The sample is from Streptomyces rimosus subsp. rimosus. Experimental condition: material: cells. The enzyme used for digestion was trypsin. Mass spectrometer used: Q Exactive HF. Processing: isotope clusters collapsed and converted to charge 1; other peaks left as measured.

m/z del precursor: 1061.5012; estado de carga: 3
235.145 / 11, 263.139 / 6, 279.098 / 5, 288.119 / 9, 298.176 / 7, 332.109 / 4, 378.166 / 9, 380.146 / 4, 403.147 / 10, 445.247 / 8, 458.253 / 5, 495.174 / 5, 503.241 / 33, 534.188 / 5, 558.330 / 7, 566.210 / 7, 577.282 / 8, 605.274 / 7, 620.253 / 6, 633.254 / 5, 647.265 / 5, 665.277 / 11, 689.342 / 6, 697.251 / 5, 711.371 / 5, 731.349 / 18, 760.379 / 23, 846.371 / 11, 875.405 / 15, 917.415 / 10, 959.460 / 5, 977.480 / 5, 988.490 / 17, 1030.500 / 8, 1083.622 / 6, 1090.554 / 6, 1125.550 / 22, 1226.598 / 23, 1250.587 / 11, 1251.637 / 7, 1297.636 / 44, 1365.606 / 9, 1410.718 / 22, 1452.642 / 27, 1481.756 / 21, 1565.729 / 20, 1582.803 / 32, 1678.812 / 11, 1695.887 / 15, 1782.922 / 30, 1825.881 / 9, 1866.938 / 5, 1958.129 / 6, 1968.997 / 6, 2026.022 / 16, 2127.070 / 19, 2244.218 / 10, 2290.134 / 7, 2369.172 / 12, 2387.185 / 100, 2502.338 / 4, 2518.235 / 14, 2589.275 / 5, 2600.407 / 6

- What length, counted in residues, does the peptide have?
  Its length is 29 residues.

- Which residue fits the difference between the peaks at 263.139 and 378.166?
  The gap comes to 115.027. The residue that fits is aspartate (D), residue mass 115.027.

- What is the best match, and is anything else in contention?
    VYDTDAMPYTGWSLTAIATHLDASVPAC(cam)R - 99%

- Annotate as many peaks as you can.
  2387.185 y22, 1297.636 y12, 503.241 y4, 1582.803 y15, 1782.922 y17, 1226.598 y11, 760.379 y7, 1410.718 y13, 1125.550 y10, 1481.756 y14, 2127.070 y20, 988.490 y9, 2026.022 y19, 875.405 y8, 1695.887 y16, 2518.235 y23, 2369.172 y22-H2O, 665.277 b6, 235.145 a2, 403.147 int(DTDA), 288.119 int(TDA), 378.166 b3, 2290.134 y21, 605.274 int(PYTGW), 689.342 y6, 1968.997 y18, 263.139 b2, 495.174 int(YDTD), 2589.275 y24, 279.098 int(YD), 647.265 b6-H2O, 332.109 int(DTD), 380.146 int(YDT)

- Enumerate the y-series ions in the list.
  y4, y6, y7, y8, y9, y10, y11, y12, y13, y14, y15, y16, y17, y18, y19, y20, y21, y22, y23 and y24.

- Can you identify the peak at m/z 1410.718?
  The identity of the m/z 1410.718 peak is y13: the last 13 residues (IATHLDASVPACR), charge 1+.

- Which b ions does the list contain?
  b2, b3 and b6.